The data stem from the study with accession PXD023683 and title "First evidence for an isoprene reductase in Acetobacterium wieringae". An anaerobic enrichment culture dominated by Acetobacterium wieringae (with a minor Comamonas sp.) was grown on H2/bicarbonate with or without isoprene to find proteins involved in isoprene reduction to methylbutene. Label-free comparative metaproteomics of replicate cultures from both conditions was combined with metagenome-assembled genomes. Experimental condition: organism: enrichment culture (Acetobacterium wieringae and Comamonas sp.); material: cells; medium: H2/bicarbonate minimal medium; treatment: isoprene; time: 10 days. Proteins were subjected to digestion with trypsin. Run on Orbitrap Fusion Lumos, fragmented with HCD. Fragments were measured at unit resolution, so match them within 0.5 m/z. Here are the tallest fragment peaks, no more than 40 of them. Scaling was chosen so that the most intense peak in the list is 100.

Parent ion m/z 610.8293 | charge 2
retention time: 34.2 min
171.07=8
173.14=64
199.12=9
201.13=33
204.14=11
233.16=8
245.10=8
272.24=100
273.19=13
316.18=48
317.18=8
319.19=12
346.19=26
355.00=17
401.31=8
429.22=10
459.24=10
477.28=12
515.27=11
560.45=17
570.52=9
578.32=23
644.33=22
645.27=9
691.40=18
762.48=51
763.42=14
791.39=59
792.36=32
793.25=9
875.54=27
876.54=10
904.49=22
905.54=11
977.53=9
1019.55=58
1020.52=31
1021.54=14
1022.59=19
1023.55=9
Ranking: {"TPFIAITGTN[Deamidated]GK": "98%"}
Modifications: deamidation on N10
Formula: C55H89N13O18
Monoisotopic mass: 1219.6449 Da
Intensity explained: 32%
Cleavages seen: 10 of 11
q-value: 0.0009
Order taken from the database: G11-K12
Ions assigned: 762.48 is y8, 875.54 is y9, 346.19 is b3, 578.32 is y6, 1022.59 is y10, 691.40 is y7, 560.45 is y11++, 763.42 is y8 13C, 319.19 is y3, 477.28 is y5, 204.14 is y2, 876.54 is y9 13C, 459.24 is b4 or y5-H2O, 199.12 is b2, 1023.55 is y10 13C, 401.31 is b8++, 171.07 is a2